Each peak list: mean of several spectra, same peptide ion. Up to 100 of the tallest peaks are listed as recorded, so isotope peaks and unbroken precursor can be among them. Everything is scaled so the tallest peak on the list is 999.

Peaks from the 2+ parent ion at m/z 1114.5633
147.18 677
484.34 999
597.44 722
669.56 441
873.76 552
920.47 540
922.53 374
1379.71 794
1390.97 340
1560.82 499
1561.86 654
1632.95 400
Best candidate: LQLELANGTGHEDPTFSSIAK 60%
Fragment annotation:
147.18 y1
1560.82 y15
484.34 b4
597.44 b5
922.53 b9-H2O

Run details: The biological source of the sample is Zea mays. Acquired with HCD fragmentation. Fragment tolerance: 0.5 m/z.